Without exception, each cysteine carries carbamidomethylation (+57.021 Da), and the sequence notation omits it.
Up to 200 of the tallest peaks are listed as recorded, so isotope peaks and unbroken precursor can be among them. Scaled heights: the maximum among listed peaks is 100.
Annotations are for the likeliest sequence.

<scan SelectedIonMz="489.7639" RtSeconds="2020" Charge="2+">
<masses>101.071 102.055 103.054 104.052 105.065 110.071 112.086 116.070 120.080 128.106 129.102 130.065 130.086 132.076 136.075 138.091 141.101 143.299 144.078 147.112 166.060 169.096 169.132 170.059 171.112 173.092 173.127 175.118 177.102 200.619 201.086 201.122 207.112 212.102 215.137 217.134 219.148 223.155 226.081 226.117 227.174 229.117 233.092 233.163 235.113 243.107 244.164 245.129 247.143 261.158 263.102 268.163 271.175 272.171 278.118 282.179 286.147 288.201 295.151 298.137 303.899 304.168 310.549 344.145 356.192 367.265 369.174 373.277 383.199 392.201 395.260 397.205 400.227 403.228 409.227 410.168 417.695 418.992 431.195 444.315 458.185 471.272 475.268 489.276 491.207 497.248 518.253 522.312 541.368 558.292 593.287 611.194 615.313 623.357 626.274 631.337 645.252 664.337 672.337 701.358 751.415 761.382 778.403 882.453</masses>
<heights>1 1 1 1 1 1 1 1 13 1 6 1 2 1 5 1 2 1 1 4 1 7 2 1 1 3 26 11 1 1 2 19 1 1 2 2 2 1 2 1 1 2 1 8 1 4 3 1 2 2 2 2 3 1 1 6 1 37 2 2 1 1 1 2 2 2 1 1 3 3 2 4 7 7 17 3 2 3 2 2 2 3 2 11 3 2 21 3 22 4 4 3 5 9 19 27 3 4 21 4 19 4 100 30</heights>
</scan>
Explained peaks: imm R-17 (112.086) | imm F (120.080) | a2 (173.127) | y1 (175.118) | b2 (201.122) | internal ID (229.117) | internal IF-28 (233.163) | internal IF (261.158) | y2-17 (271.175) | y2 (288.201) | internal IDD (344.145) | y3 (403.228) | internal FIDD (491.207) | y4 (518.253) | b5-18 (558.292) | y5 (631.337) | y6-17 (761.382) | y6 (778.403)
Putative peptide: SIFIDDLR - confident, 99%
Modified residues: none
Precursor mass error: -5.1 ppm
Intensity explained: 49%
Backbone bonds with an ion: 6 of 7

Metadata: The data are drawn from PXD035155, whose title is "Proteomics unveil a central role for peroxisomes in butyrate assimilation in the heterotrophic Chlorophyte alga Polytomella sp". The sample was obtained from Polytomella sp. SAG 198.80. Digest: trypsin. Recorded on Q Exactive HF.